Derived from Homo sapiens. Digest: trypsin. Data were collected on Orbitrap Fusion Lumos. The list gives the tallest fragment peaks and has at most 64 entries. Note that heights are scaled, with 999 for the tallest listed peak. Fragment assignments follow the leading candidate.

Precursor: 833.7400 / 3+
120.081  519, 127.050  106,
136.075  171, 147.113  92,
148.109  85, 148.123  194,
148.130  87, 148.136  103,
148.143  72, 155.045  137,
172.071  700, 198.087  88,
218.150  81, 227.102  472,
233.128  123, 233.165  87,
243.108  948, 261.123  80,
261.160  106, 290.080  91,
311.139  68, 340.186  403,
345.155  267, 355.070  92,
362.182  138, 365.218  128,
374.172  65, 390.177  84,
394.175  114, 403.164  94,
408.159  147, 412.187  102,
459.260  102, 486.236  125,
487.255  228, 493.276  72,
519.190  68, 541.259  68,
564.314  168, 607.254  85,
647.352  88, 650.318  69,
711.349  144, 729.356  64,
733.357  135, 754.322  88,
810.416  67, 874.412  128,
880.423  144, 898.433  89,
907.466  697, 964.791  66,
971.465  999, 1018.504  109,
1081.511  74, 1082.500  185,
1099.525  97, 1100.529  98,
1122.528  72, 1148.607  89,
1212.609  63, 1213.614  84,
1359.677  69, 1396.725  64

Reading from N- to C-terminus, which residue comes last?
Lysine, K.

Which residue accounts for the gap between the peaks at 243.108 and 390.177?
The observed gap, 147.069, agrees with the residue mass of phenylalanine (F), 147.068.

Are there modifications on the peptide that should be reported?
Yes: oxidation on M16.

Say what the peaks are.
y1+ at 147.113; y2+ at 218.150; y3+ at 365.218; y4+ at 493.276; y5+ at 564.314; y6+ at 711.349; y7+ at 874.412; y8+ at 971.465; y8++ at 486.236; y9+ at 1099.525; y10+ at 1212.609; y11+ at 1359.677; b2+ at 172.071; b3+ at 243.108; b4+ at 390.177; b7+ at 729.356; y6-CH4SO+ at 647.352; y7-CH4SO+ at 810.416; y8-CH4SO+ at 907.466; y9-NH3+ at 1082.500; y10-CH4SO+ at 1148.607; y12-CH4SO+ at 1396.725; b2-NH3+ at 155.045; b10-H2O+ at 1122.528; a4+ at 362.182; internal PE at 227.102; internal PY-CO at 233.128; internal IF-CO at 233.165; internal PY at 261.123; internal IF at 261.160; internal FY at 311.139; internal PEI at 340.186; internal FPE at 374.172; internal FYT-H2O at 394.175; internal PYM(+15.99) at 408.159; internal FYT at 412.187; internal FPEI at 487.255; internal PYM(+15.99)AQ at 607.254; internal PEIFY at 650.318; internal PYM(+15.99)AQF at 754.322; imm(F) at 120.081; imm(Y) at 136.075; y9+ 13C at 1100.529; y10+ 13C at 1213.614

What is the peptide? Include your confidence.
1) GNAFPEIFYTFLQPYM(+15.99)AQFAK, probability 0.99

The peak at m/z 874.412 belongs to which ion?
Ion: y7+. m/z: 874.412. Corresponds to the last 7 residues (YMAQFAK), charge 1+.

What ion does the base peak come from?
The peak at m/z 971.465 comes from y8+, that is, the last 8 residues (PYMAQFAK), charge 1+.

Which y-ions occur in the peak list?
y1, y2, y3, y4, y5, y6, y7, y8, y9, y10 and y11.

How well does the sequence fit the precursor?
Using the theoretical m/z of 833.7400, one obtains an error of 0.0 ppm.